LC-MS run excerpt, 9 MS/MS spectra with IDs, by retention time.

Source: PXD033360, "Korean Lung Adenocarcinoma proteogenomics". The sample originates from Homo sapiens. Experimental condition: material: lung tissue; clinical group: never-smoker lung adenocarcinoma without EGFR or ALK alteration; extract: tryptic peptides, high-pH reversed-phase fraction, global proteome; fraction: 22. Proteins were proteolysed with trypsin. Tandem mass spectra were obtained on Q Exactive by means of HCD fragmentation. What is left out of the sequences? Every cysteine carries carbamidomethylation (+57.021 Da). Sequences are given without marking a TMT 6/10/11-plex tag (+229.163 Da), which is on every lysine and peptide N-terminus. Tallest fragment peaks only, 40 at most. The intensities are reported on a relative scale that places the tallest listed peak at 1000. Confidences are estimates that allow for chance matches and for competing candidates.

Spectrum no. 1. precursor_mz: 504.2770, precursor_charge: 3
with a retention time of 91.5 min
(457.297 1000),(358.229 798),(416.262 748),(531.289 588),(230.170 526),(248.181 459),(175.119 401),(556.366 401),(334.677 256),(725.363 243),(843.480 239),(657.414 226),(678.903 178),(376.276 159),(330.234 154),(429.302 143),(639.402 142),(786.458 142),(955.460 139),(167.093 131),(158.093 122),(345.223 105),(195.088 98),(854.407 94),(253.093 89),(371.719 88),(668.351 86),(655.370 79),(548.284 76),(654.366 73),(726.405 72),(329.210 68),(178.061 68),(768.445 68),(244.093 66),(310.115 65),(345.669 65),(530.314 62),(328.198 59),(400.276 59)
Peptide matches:
1. QVVTEGHDAGLR (secure, 99%)
Modifications: only the fixed ones
Monoisotopic mass: 1509.8102 Da
Matched intensity: 83%
Peptide ends: one end was not made by the enzyme
Fragment assignments:
| m/z | ion |
|---|---|
| 457.30 | b2 |
| 358.23 | b1 |
| 416.26 | y4 |
| 531.29 | y5 |
| 230.17 | tag ion |
| 175.12 | y1 |
| 556.37 | b3 |
| 334.68 | y6^2 |
| 725.36 | y7 |
| 843.48 | b6 |
| 657.41 | b4 |
| 330.23 | a1 |
| 429.30 | a2 |
| 639.40 | b4-H2O |
| 786.46 | b5 |
| 955.46 | y9 |
| 167.09 | internal GH-CO |
| 158.09 | y1-NH3 |
| 345.22 | y3 |
| 195.09 | internal GH |
| 854.41 | y8 |
| 253.09 | internal HD |
| 668.35 | y6 |
| 548.28 | b8^2 |
| 768.45 | b5-H2O |
| 244.09 | internal DAG |
| 310.12 | internal GHD |
| 328.20 | y3-NH3 |

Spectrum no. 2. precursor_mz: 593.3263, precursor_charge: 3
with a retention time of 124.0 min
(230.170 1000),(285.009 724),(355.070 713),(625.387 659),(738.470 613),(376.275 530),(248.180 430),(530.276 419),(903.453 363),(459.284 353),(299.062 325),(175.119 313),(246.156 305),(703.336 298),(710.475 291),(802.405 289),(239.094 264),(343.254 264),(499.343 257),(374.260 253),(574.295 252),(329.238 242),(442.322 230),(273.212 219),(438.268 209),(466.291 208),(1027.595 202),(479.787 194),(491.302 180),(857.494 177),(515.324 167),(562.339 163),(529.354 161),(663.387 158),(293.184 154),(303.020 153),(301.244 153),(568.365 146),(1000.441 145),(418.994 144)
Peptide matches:
1. LVGS(-18.01)GLHTVEAAGEAR (probable, 90%)
Modifications: dehydration on S4
Monoisotopic mass: 1776.9685 Da
Matched intensity: 46%
Fragment assignments:
| m/z | ion |
|---|---|
| 230.17 | tag ion |
| 625.39 | b5 |
| 738.47 | b6 |
| 903.45 | y9 |
| 175.12 | y1 |
| 246.16 | y2 |
| 703.34 | y7 |
| 710.48 | a6 |
| 802.41 | y8 |
| 343.25 | b1 |
| 499.34 | b3 |
| 574.30 | y6 |
| 442.32 | b2 |
| 438.27 | b7^2 |
| 479.79 | b8-H2O^2 |
| 568.37 | b4 |

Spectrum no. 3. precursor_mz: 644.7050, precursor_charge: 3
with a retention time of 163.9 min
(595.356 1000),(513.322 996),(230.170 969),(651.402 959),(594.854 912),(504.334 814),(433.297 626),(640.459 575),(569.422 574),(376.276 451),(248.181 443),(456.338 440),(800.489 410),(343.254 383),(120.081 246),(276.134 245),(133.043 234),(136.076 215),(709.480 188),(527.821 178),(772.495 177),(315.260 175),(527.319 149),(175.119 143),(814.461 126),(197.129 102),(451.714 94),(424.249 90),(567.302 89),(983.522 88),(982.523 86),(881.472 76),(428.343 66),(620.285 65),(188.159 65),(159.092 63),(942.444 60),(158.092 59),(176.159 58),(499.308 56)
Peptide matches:
1. LILACIM(+15.99)GYFAGK at M+1 (secure, 99%)
Modifications: oxidation on M7
Monoisotopic mass: 1930.0826 Da
Matched intensity: 60%
Fragment assignments:
| m/z | ion |
|---|---|
| 230.17 | tag ion |
| 651.40 | y4 |
| 504.33 | y3 |
| 433.30 | y2 |
| 640.46 | b4 |
| 569.42 | b3 |
| 376.28 | y1 |
| 456.34 | b2 |
| 800.49 | b5 |
| 343.25 | b1 |
| 120.08 | immonium F |
| 276.13 | internal FAG |
| 133.04 | immonium C(cam) |
| 136.08 | immonium Y |
| 772.50 | a5 |
| 315.26 | a1 |
| 814.46 | y5 |
| 428.34 | a2 |

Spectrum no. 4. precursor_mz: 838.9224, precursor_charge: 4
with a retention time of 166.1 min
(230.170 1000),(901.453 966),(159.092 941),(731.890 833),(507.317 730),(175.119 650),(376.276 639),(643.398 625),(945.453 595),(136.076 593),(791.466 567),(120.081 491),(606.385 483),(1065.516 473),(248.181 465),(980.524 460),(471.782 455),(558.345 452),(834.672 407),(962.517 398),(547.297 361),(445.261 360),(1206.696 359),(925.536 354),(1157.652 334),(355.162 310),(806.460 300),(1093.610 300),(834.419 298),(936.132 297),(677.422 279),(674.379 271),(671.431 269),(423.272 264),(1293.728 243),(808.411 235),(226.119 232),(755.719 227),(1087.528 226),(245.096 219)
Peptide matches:
1. TNIIRDYLEDQQGGREFWPQEVWSR at M+1 (probable, 90%)
Modifications: only the fixed ones
Monoisotopic mass: 3350.6635 Da
Matched intensity: 57%
Fragment assignments:
| m/z | ion |
|---|---|
| 230.17 | tag ion |
| 901.45 | y7 |
| 159.09 | immonium W |
| 731.89 | b10^2 |
| 175.12 | y1 |
| 945.45 | y15^2 |
| 136.08 | immonium Y |
| 120.08 | immonium F |
| 471.78 | b6^2 |
| 558.35 | b3 |
| 834.67 | parent-NH3^4 M+1 |
| 547.30 | y4 |
| 445.26 | b2 |
| 925.54 | b6-NH3 |
| 355.16 | internal PQE |
| 834.42 | parent-NH3^4 |
| 674.38 | b9^2 |
| 671.43 | b4 |
| 226.12 | internal PQ |
| 755.72 | b17^3 |
| 1087.53 | y8 |

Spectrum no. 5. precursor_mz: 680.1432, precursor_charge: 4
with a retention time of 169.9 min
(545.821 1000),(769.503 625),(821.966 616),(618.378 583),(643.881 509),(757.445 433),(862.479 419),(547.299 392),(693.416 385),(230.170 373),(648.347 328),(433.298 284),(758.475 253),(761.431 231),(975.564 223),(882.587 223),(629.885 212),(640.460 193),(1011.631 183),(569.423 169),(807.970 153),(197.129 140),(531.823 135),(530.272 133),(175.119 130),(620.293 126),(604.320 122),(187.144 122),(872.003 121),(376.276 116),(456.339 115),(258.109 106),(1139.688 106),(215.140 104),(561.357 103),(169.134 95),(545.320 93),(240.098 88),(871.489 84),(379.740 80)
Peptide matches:
1. TECIKPVVQEVLTITPFQR at M+1 (secure, 99%)
Modifications: only the fixed ones
Monoisotopic mass: 2715.5399 Da
Matched intensity: 60%
Fragment assignments:
| m/z | ion |
|---|---|
| 545.82 | b5^2 |
| 821.97 | b10^2 |
| 643.88 | b7^2 |
| 757.45 | b9^2 |
| 862.48 | y7 |
| 547.30 | y4 |
| 693.42 | b8^2 |
| 230.17 | tag ion |
| 648.35 | y5 |
| 761.43 | y6 |
| 975.56 | y8 |
| 197.13 | internal PV |
| 530.27 | y4-NH3 |
| 175.12 | y1 |
| 620.29 | b3 |
| 187.14 | internal LT-CO |
| 258.11 | internal QE |
| 215.14 | internal LT |
| 169.13 | internal PV-CO |
| 240.10 | internal QE-H2O |

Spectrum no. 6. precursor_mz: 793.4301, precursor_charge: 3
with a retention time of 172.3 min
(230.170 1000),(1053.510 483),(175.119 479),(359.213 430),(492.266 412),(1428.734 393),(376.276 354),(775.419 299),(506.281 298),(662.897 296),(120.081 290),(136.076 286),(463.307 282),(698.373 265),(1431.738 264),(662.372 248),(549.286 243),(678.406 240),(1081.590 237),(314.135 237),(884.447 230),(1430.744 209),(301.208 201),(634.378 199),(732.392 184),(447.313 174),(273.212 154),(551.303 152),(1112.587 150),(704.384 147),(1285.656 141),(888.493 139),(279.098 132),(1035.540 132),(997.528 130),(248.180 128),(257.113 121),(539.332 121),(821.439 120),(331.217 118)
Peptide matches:
1. EFPTAYDLLGAFQPGRPLR at M+1 (probable, 90%)
Modifications: only the fixed ones
Monoisotopic mass: 2376.2793 Da
Matched intensity: 45%
Fragment assignments:
| m/z | ion |
|---|---|
| 230.17 | tag ion |
| 1053.51 | b7 |
| 175.12 | y1 |
| 359.21 | b1 |
| 775.42 | b5 |
| 506.28 | b2 |
| 662.90 | y12^2 |
| 120.08 | immonium F |
| 136.08 | immonium Y |
| 678.41 | y6-NH3 |
| 1081.59 | y10-NH3 |
| 704.38 | b4 |
| 331.22 | a1 |

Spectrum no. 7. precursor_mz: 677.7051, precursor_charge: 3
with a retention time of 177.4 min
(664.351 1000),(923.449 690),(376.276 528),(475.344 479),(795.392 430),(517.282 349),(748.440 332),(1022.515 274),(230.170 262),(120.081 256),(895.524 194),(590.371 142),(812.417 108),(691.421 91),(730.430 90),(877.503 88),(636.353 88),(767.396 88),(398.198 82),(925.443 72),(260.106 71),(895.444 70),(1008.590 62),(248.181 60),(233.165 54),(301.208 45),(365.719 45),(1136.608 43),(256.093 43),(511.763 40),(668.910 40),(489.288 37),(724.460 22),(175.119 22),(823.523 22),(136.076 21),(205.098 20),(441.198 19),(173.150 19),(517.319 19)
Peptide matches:
1. ASEFMQVIFGTDVK at M+1 (secure, 99%)
Modifications: only the fixed ones
Monoisotopic mass: 2029.0960 Da
Matched intensity: 85%
Fragment assignments:
| m/z | ion |
|---|---|
| 664.35 | b4 |
| 923.45 | b6 |
| 376.28 | y1 |
| 475.34 | y2 |
| 795.39 | b5 |
| 517.28 | b3 |
| 748.44 | y5 |
| 1022.52 | b7 |
| 230.17 | tag ion |
| 120.08 | immonium F |
| 590.37 | y3 |
| 691.42 | y4 |
| 730.43 | y5-H2O |
| 877.50 | y6-H2O |
| 636.35 | a4 |
| 767.40 | a5 |
| 260.11 | internal MQ |
| 1008.59 | y7 |
| 301.21 | b1 |
| 365.72 | y5-H2O^2 |
| 489.29 | a3 |
| 205.10 | internal FG |

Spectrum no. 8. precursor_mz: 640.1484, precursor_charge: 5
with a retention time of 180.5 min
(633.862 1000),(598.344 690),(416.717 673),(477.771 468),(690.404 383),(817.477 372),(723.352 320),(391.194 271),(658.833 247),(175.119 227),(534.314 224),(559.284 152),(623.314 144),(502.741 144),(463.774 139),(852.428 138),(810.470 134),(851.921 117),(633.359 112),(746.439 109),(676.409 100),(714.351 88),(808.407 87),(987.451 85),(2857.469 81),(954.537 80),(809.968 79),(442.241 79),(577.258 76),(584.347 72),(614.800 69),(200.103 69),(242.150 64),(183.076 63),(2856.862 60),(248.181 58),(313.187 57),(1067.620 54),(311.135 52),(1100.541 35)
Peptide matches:
1. FGAQLAHIQALISGIEAQLGDVRADSER at M+2 (secure, 99%)
Modifications: only the fixed ones
Monoisotopic mass: 3193.7047 Da
Matched intensity: 92%
Fragment assignments:
| m/z | ion |
|---|---|
| 633.86 | b10^2 |
| 598.34 | b9^2 |
| 416.72 | y7^2 |
| 477.77 | b7^2 |
| 690.40 | b11^2 |
| 817.48 | b6 |
| 723.35 | y13^2 |
| 391.19 | y3 |
| 658.83 | y12^2 |
| 175.12 | y1 |
| 534.31 | b8^2 |
| 559.28 | y10^2 |
| 623.31 | y11^2 |
| 502.74 | y9^2 |
| 852.43 | y16^2 M+1 |
| 810.47 | b14-H2O^2 M+1 |
| 851.92 | y16^2 |
| 633.36 | b4 |
| 746.44 | b5 |
| 714.35 | y13-H2O^2 |
| 808.41 | y15^2 |
| 987.45 | y9-NH3 |
| 954.54 | b7 |
| 809.97 | b14-H2O^2 |
| 442.24 | internal DVRA |
| 577.26 | y5 |
| 614.80 | y11-NH3^2 |
| 200.10 | internal AQ |
| 242.15 | internal QL |
| 313.19 | internal AQL |
| 1067.62 | b8 |
| 1100.54 | y10-NH3 |

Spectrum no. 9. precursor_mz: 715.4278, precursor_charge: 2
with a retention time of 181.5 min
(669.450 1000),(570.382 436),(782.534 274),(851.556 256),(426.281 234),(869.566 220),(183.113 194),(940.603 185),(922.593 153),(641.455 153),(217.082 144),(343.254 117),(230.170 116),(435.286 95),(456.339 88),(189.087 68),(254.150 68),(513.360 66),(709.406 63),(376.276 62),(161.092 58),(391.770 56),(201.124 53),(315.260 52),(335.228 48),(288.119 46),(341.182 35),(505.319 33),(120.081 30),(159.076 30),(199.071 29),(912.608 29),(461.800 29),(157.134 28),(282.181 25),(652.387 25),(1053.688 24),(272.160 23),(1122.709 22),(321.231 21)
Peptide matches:
1. ILGGVISAISEAA (secure, 99%)
Modifications: only the fixed ones
Monoisotopic mass: 1428.8391 Da
Matched intensity: 83%
Peptide ends: one end was not made by the enzyme
Fragment assignments:
| m/z | ion |
|---|---|
| 669.45 | b5 |
| 570.38 | b4 |
| 782.53 | b6 |
| 851.56 | b7-H2O |
| 869.57 | b7 |
| 183.11 | internal IS-H2O |
| 940.60 | b8 |
| 922.59 | b8-H2O |
| 641.46 | a5 |
| 217.08 | internal SE |
| 343.25 | b1 |
| 230.17 | tag ion |
| 456.34 | b2 |
| 189.09 | internal SE-CO |
| 254.15 | internal ISA-H2O |
| 513.36 | b3 |
| 161.09 | y2 |
| 201.12 | internal IS |
| 315.26 | a1 |
| 288.12 | internal SEA |
| 159.08 | internal SA |
| 199.07 | internal SE-H2O |
| 912.61 | a8 |
| 1053.69 | b9 |
| 272.16 | internal ISA |
| 1122.71 | b10-H2O |